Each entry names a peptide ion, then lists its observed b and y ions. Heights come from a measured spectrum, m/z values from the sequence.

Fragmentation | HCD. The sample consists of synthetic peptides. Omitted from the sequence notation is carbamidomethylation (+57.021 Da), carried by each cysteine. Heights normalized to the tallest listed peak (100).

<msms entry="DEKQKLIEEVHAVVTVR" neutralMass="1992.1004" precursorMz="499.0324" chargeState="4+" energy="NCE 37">
<mzs>175.12 245.08 274.19 371.71 373.17 375.24 391.24 417.91 428.25 440.77 450.57 474.30 492.77 501.23 505.29 540.30 557.29 569.81 573.37 583.68 606.83 626.36 629.33 644.41 675.36 682.90 710.88 742.41 746.95 781.47 855.49 880.54 1009.58 1113.58 1138.62 1212.65</mzs>
<intensities>40.8 11.8 9.4 10.8 8.2 37.1 51.1 2.0 3.5 14.8 21.5 95.7 2.2 16.1 15.9 3.5 10.4 32.3 80.4 8.9 9.8 39.0 9.6 100.0 14.2 9.0 5.6 9.3 4.8 45.5 4.0 10.0 8.1 4.0 6.1 2.6</intensities>
<label>"y1" "b2" "y2" "b6 2+" "b3" "y3" "y7 2+" "y11 3+" "b7 2+" "y8 2+" "b11 3+" "y4" "b8 2+" "b4" "y9 2+" "b14 3+" "b9 2+" "y10 2+" "y5" "y15 3+" "b10 2+" "y11 2+" "b5" "y6" "b11 2+" "y12 2+" "b12 2+" "b6" "y13 2+" "y7" "b7" "y8" "y9" "b9" "y10" "b10"</label>
</msms>

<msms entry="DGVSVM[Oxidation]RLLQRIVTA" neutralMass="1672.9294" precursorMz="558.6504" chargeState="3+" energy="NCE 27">
<mzs>173.06 191.10 272.12 290.17 359.16 381.18 437.73 458.22 494.27 535.35 559.36 605.26 608.86 636.35 658.40 687.41 692.89 701.91 742.42 751.45 779.96 792.95 800.50 874.45 913.58</mzs>
<intensities>4.5 7.2 6.5 0.4 1.9 1.2 1.5 0.3 0.6 2.2 1.3 0.2 11.3 1.2 16.8 6.2 5.4 100.0 14.1 9.5 6.6 5.7 2.4 0.7 0.5</intensities>
<label>"b2" "y2" "b3" "y3" "b4" "b7 2+" "b8 2+" "b5" "b9 2+" "y9 2+" "y5" "b6" "y10 2+" "b11 2+" "y11 2+" "y6" "b12 2+" "y12 2+" "b13 2+" "y13 2+" "y14 2+" "b14 2+" "y7" "b8" "y8"</label>
</msms>

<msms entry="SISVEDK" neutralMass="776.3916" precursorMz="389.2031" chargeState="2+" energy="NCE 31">
<mzs>147.11 201.12 262.14 288.16 391.18 490.25 577.28 690.37</mzs>
<intensities>19.4 21.9 57.6 2.2 28.4 8.8 100.0 1.1</intensities>
<label>"y1" "b2" "y2" "b3" "y3" "y4" "y5" "y6"</label>
</msms>